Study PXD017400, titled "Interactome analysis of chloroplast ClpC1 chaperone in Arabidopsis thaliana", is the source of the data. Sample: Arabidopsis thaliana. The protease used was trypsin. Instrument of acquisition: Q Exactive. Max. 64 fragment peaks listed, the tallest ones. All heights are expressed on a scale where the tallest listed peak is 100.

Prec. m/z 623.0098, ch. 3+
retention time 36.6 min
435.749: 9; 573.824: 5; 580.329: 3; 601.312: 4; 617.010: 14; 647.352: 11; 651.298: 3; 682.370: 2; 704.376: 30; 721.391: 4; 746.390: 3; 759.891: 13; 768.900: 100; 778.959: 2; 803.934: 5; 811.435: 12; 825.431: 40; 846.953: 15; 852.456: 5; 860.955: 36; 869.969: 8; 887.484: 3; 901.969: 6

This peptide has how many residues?
15 residues.

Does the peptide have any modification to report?
Negative.

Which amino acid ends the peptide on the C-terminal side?
It is lysine (K).

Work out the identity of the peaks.
721.391: y6
435.749: b7++
573.824: b9++
647.352: b10++
704.376: b11++
768.900: b12++
825.431: b13++
860.955: b14++
682.370: y11-H2O++
803.934: y13-H2O++
852.456: b7-H2O
759.891: b12-H2O++
617.010: precursor-H2O+++

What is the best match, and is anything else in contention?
{"ELSRIRDYLFNELAK": "99%"}

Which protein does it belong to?
ATP-dependent Clp protease proteolytic subunit-related protein 2, chloroplastic (CLPR2, Q9XJ36), residues 212 to 226; the same sequence is also encoded elsewhere (other genes: 2).

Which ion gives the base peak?
You are looking at b12++ at m/z 768.900, which corresponds to the first 12 residues (ELSRIRDYLFNE), charge 2+.

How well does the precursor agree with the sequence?
Computed m/z 623.0073, giving +4.1 ppm error.